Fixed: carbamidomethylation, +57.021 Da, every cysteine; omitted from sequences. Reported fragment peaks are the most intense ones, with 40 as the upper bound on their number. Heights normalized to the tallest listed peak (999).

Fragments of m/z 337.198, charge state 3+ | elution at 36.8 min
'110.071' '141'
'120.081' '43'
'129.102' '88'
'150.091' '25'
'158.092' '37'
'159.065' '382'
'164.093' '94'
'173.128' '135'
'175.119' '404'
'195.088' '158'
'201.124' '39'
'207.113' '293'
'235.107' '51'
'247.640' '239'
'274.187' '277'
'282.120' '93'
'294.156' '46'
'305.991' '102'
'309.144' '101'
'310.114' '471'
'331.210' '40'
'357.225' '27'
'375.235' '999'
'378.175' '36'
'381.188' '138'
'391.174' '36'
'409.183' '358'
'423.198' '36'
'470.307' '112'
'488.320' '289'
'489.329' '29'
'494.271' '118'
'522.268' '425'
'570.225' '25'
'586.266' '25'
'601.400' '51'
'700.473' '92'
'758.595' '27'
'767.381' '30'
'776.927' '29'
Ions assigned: 175.119 -> y1 | 274.187 -> y2 | 375.235 -> y3 | 488.320 -> y4 | 601.400 -> y5 | 700.473 -> y6 | 310.114 -> b3 | 409.183 -> b4 | 522.268 -> b5 | 158.092 -> y1-NH3 | 357.225 -> y3-H2O | 470.307 -> y4-H2O | 391.174 -> b4-H2O | 282.120 -> a3 | 381.188 -> a4 | 494.271 -> a5 | 173.128 -> int(TV-CO) | 195.088 -> int(GH) | 201.124 -> int(TV) | 294.156 -> int(GHV) | 110.071 -> Imm-H
Sequence: N[+0.9840]GHVLLTVR
Match confidence: 0.99
Lower-ranked matches: none
Modifications: deamidation on N1
Elemental formula: C44H76N14O13
Calculated monoisotopic mass: 1008.5716 Da
Share of listed intensity explained: 72%
Protein's organism: Homo sapiens
Observed mass: 1008.572 Da

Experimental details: The biological material was derived from Homo sapiens. The digestion used trypsin. The method of fragmentation was HCD.